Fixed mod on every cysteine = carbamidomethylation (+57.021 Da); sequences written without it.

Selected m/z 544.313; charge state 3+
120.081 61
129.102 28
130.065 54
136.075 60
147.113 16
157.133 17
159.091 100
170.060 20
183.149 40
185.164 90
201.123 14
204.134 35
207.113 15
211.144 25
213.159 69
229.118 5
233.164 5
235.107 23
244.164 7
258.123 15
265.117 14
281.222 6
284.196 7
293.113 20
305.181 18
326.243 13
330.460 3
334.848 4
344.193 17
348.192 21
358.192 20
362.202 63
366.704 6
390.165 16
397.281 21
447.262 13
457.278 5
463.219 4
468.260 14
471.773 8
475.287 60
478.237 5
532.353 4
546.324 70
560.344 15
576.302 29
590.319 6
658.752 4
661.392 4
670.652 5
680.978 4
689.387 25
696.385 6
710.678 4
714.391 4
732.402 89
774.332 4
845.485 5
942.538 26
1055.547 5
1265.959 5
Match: IVIAYEPIWAIGTGK
Assignment confidence: 0.99
Modified residues: none | Formula: C79H123N17O20 | Share of listed intensity explained: 80% | Bond coverage: 13 of 14
What each peak is:
y1	147.113
y2	204.134
y3	305.181
y4	362.202
y5	475.287
y6	546.324
y7	732.402
y7^2+	366.704
y8	845.485
y9	942.538
y9^2+	471.773
b2	213.159
b3	326.243
b4	397.281
b5	560.344
b6	689.387
y1-H2O	129.102
y4-H2O	344.193
y5-H2O	457.278
y7-H2O	714.391
y7-NH3^2+	358.192
a2	185.164
a6	661.392
int PI-CO	183.149
int AY-CO	207.113
int PI	211.144
int AY	235.107
int WA	258.123
int YE-CO	265.117
int VIA	284.196
int YE	293.113
int IAY	348.192
int YEP	390.165
int VIAY	447.262
int PIWA	468.260
Y immonium	136.075
W immonium	159.091

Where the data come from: The proteins underwent trypsin digestion. For these measurements the instrument was Q Exactive HF.